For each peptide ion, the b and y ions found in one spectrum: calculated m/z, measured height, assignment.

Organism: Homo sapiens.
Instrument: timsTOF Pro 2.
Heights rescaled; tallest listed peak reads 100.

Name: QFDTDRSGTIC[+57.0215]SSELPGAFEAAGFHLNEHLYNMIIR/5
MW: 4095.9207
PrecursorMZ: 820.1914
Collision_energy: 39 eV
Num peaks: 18
276.134 58 b2
530.292 100 y8++
646.370 44 y5
684.796 57 b12++
776.906 51 y12++
792.833 59 b14++
809.434 15 y6
849.375 42 b15++
878.951 31 y14++
914.470 84 y15++
922.518 36 y7
961.931 37 b18++
1008.438 44 b9
1088.044 47 y18++
1152.073 39 y20++
1200.599 57 y21++
1415.746 20 y11
1552.805 30 y12

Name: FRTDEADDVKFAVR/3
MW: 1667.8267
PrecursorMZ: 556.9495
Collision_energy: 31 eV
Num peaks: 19
325.151 81 b5++
345.224 100 y3
360.232 64 y6++
418.183 78 b7++
475.259 34 y8++
492.293 78 y4
520.251 59 b4
620.388 98 y5
649.294 50 b5
662.812 73 b11++
719.456 49 y6
720.331 53 b6
761.386 71 y13++
834.483 52 y7
835.358 29 b7
949.510 41 y8
950.385 28 b8
1049.453 16 b9
1177.548 30 b10

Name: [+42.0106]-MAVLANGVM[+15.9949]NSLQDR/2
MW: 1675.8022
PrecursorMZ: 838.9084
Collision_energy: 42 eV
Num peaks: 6
699.349 100 b7
732.363 78 y6
879.399 32 y7
1059.496 58 b10
1149.532 16 y10
1432.721 7 y13

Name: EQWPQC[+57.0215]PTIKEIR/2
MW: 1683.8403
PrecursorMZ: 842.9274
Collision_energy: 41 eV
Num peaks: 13
258.108 49 b2
417.246 81 y3
444.188 78 b3
541.241 80 b4
545.341 13 y4
759.472 48 y6
829.330 67 b6
856.525 52 y7
1016.556 33 y8
1144.614 58 y9
1241.667 100 y10
1427.746 71 y11
1510.736 67 b12

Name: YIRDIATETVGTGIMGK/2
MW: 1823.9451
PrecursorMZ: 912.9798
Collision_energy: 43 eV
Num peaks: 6
335.175 100 y3
505.280 96 y5
663.349 86 y7
1164.593 12 y12
1219.632 31 b11
1392.704 14 y14

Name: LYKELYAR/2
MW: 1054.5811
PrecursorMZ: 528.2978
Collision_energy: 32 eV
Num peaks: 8
405.250 24 b3
409.219 33 y3
522.303 36 y4
534.292 26 b4
651.346 80 y5
779.441 100 y6
810.440 9 b6
942.504 23 y7

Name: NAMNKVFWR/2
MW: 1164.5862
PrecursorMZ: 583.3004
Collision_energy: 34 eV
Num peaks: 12
317.128 39 b3
361.198 90 y2
431.171 45 b4
508.267 100 y3
607.335 93 y4
658.334 60 b6
735.430 47 y5
805.403 44 b7
849.473 74 y6
980.513 53 y7
991.482 58 b8
1051.551 22 y8

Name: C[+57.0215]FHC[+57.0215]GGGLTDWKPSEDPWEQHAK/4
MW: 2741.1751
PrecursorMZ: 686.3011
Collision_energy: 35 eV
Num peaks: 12
445.165 57 b3
448.225 59 y7++
605.196 38 b4
612.310 31 y5
613.775 54 y10++
776.260 100 b7
798.389 41 y6
895.442 32 y7
924.377 71 b16++
1010.469 24 y8
1105.419 38 b10
1226.544 43 y10

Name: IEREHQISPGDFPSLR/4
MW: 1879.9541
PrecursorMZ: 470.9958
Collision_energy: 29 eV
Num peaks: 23
236.648 41 y4++
288.203 36 y2
333.172 43 b5++
375.235 39 y3
397.201 97 b6++
399.235 22 b3
444.732 44 y8++
453.743 34 b7++
472.288 100 y4
488.248 47 y9++
497.259 31 b8++
528.278 30 b4
574.296 34 b10++
619.356 29 y5
631.810 39 b11++
665.337 74 b5
734.383 13 y6
791.405 27 y7
793.395 24 b6
906.479 25 b7
975.489 33 y9
993.511 20 b8
1262.612 17 b11

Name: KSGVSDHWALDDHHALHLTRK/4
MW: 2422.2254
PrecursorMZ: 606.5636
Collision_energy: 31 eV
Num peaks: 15
327.706 56 y5++
459.256 57 b5
488.296 71 y8++
556.825 55 y9++
574.283 50 b6
614.339 94 y10++
654.405 31 y5
656.302 68 b12++
671.852 100 y11++
711.342 35 b7
728.394 58 y12++
763.913 60 y13++
767.489 25 y6
838.526 51 y7
856.953 56 y14++

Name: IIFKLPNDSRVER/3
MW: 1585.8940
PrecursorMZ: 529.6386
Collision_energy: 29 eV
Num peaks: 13
323.685 69 y5++
374.244 22 b3
403.230 33 y3
486.746 34 y8++
502.339 20 b4
543.289 34 y9++
607.336 50 y10++
615.423 18 b5
646.363 42 y5
680.870 100 y11++
737.412 51 y12++
941.545 17 b8
972.486 19 y8

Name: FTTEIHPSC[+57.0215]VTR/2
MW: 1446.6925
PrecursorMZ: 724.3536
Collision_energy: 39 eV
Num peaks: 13
249.123 33 b2
375.235 32 y3
479.214 71 b4
535.266 10 y4
592.298 5 b5
622.298 32 y5
719.350 100 y6
729.357 63 b6
856.409 34 y7
913.441 21 b8
969.493 10 y8
1073.472 27 b9
1098.536 19 y9